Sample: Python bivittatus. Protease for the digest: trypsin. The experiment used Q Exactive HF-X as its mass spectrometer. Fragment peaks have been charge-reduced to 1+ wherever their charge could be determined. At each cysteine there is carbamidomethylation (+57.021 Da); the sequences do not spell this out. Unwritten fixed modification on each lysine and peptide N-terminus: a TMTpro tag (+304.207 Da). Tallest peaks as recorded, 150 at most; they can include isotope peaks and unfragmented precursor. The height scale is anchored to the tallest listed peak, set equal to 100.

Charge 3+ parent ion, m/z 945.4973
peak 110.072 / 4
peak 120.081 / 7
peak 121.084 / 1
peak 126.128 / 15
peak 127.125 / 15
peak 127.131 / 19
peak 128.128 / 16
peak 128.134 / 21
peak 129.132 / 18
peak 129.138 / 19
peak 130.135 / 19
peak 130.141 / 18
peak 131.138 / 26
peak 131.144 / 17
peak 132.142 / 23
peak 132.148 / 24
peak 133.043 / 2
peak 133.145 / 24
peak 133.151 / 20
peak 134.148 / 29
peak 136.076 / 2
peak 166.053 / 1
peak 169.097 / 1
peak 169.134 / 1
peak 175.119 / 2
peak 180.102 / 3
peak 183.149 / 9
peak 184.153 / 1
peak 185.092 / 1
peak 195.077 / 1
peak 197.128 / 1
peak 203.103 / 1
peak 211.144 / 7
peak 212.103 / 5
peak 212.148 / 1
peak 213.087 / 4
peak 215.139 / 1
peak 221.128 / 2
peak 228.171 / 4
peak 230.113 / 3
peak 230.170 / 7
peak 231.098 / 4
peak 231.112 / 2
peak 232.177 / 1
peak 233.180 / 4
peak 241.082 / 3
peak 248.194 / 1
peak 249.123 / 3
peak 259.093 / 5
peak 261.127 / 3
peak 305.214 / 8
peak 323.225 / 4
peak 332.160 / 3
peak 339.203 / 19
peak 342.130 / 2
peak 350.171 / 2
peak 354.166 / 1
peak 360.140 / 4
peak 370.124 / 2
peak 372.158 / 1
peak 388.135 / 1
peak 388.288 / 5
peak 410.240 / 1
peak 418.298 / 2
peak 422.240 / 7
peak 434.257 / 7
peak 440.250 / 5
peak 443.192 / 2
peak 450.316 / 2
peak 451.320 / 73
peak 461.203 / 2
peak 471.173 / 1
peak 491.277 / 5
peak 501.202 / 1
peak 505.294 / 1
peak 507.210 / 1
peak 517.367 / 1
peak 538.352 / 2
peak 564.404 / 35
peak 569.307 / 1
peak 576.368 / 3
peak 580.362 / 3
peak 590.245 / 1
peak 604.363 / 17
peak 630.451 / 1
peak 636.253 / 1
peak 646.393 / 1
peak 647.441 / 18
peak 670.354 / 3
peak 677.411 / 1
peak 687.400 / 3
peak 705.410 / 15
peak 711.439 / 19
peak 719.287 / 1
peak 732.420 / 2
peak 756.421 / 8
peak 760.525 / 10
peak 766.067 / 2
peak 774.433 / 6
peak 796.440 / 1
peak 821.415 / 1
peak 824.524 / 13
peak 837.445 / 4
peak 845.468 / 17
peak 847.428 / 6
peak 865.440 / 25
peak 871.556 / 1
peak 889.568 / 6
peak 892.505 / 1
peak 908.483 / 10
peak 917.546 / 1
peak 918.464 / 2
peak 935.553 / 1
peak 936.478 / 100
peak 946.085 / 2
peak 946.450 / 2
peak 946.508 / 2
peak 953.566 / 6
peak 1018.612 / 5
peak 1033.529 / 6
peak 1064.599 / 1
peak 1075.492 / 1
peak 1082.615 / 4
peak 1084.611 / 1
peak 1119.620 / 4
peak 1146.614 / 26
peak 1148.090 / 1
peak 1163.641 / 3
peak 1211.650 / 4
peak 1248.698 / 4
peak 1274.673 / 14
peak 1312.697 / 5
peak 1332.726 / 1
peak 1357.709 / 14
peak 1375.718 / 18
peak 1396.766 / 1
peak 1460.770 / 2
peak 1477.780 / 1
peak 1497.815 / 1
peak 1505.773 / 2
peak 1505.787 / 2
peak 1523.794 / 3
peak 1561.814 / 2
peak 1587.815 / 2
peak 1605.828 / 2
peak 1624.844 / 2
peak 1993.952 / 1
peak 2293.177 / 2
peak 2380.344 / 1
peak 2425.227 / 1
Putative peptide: EGLTCAPLQTFTEEELM[Oxidation]IK, confident
Elemental formula: C112[13C]14H206N24[15N]4O40S2; Theoretical neutral mass: 2833.4739 Da; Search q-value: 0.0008; From protein: Short/branched chain specific acyl-CoA dehydrogenase, mitochondrial (ACADSB, A0A9F2PL75); Protein's organism: Python bivittatus; Measured neutral mass: 2833.470 Da; Residues the ladder does not order: none
Interpreted peaks: 936.478 [b6], 451.320 [y1], 564.404 [y2], 134.148 [reporter], 1146.614 [b8], 131.138 [reporter], 865.440 [b5], 132.148 [reporter], 133.145 [reporter], 132.142 [reporter], 128.134 [reporter], 133.151 [reporter], 127.131 [reporter], 711.439 [y3], 339.203 [internal-PLQ], 130.135 [reporter], 129.138 [reporter], 130.141 [reporter], 1375.718 [b10], 647.441 [y3-CH4SO], 129.132 [reporter], 131.144 [reporter], 604.363 [b3], 128.128 [reporter], 126.128 [reporter], 705.410 [b4], 127.125 [reporter], 1274.673 [b9], 1357.709 [b10-H2O], 824.524 [y4], 760.525 [y4-CH4SO], 908.483 [a6], 183.149 [internal-PL-CO], 305.214 [cleaved tag], 120.081 [imm. F], 434.257 [b1], 211.144 [internal-PL], 847.428 [b5-H2O], 953.566 [y5], 889.568 [y5-CH4SO], 1033.529 [b7], 212.103 [internal-QT-H2O], 491.277 [b2], 1312.697 [y8], 1018.612 [y6-CH4SO], 440.250 [internal-PLQT], 259.093 [internal-EE], 1248.698 [y8-CH4SO], 1082.615 [y6], 360.140 [internal-TEE], 1211.650 [y7], 837.445 [a5], 213.087 [internal-TE-H2O], 231.098 [internal-TE], 261.127 [internal-LM[Oxidation]], 332.160 [internal-TFT-H2O], 230.113 [internal-QT], 249.123 [internal-TF], 687.400 [b4-H2O], 241.082 [internal-EE-H2O], 576.368 [a3], 221.128 [internal-TF-CO], 231.112 [internal-TF-H2O], 1505.773 [b11-NH3], 1605.828 [b12-H2O], 918.464 [b6-H2O], 350.171 [internal-TFT], 133.043 [imm. C(cam)], 342.130 [internal-TEE-H2O], 370.124 [internal-EEE-H2O], 388.135 [internal-EEE], 1993.952 [b15-NH3], 184.153 [internal-PL-CO isotope], 410.240 [internal-APLQ], 121.084 [imm. F isotope], 677.411 [a4], 1064.599 [y6-H2O], 197.128 [internal-LT-H2O], 212.148 [internal-PL isotope], 203.103 [internal-TE-CO], 169.097 [internal-AP], 507.210 [internal-FTEE], 935.553 [y5-H2O], 215.139 [internal-LT]